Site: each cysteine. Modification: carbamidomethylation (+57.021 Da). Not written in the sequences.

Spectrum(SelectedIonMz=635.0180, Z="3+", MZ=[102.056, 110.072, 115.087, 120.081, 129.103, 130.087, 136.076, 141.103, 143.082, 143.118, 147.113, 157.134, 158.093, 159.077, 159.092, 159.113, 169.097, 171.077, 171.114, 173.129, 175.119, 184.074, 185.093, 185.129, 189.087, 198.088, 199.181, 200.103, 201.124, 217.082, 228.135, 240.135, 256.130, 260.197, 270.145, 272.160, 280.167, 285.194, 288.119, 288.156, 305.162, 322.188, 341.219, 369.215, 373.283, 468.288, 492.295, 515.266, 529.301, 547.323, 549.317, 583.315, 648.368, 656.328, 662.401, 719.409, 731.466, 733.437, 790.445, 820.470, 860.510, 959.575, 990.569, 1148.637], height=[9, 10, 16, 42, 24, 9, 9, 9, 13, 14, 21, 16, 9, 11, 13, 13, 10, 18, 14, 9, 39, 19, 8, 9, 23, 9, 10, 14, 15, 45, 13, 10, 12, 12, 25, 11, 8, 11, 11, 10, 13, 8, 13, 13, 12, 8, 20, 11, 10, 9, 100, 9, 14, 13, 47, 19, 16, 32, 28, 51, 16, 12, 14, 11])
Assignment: TDAPTGLVGTGLSAIGGLFR (confident)
PTMs: none
Formula: C84H139N23O27
Calculated mass: 1902.0211 Da
Cleavages seen: 12 of 19
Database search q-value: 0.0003
Taxon: Neurospora crassa
Stretches of unproven order: T1-D2, P4-L7, G9-T10, G11-L12, G17-L18
Peak identities:
120.081 imm F
141.103 int. AP-28
143.118 int. GL-28
157.134 int. AI-28
158.093 y1-17
159.077 int. TG
169.097 int. AP
171.114 int. GL
173.129 int. LS-28
175.119 y1
185.129 int. AI
189.087 a2
201.124 int. LS
217.082 b2
228.135 int. IGG
256.130 int. PTG
270.145 int. APT
272.160 int. TGL
288.119 b3
305.162 y2-17
322.188 y2
341.219 int. IGGL
369.215 int. PTGL
492.295 y4
549.317 y5
656.328 b7
662.401 y6
733.437 y7
820.470 y8
990.569 y10
1148.637 y12

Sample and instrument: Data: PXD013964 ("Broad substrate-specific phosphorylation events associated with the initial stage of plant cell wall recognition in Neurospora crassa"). Sample organism: Neurospora crassa. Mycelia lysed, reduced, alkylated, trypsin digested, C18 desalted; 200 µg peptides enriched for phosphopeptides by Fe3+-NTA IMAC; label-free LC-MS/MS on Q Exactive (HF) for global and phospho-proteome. Recorded for this sample: strain: FGSC 2489; genotype: wild type; medium: Vogel's salts, pre-grown on 2% sucrose; treatment: cellobiose; dose: 0.5%; time: 2 minute. Cleavage enzyme: trypsin.